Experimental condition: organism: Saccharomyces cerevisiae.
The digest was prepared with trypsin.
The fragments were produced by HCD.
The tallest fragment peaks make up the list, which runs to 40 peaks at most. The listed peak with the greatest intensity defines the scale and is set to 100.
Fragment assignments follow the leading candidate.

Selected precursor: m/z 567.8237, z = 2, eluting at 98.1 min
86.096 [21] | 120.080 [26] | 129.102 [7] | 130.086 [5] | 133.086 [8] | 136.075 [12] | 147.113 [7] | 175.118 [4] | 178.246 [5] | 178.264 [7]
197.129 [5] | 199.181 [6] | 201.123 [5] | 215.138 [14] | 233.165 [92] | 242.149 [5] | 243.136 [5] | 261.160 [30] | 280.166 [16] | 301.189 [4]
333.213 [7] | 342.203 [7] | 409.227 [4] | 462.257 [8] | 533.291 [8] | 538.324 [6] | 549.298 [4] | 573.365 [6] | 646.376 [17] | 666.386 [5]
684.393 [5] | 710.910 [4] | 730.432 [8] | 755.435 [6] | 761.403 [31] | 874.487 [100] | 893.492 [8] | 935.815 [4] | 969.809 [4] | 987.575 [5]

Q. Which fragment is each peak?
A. y1 +K 147.113 | y3 +SV 333.213 | y4 +E 462.257 | y5 +A 533.291 | y6 +L 646.376 | y7 +D 761.403 | y8 +I 874.487 | y9 +I 987.575 | b2 +FI 261.160 | y1-H2O 129.102 | y1-NH3 130.086 | a2 233.165 | int IID 342.203 | imm. L/I 86.096 | imm. F 120.080

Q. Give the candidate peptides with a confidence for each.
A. FIIDLAESVK
Estimated probability: 99%

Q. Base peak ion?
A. The signal at m/z 874.487 is annotated y8: the last 8 residues (IDLAESVK), charge 1+.

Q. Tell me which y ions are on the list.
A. y1, y3, y4, y5, y6, y7, y8 and y9.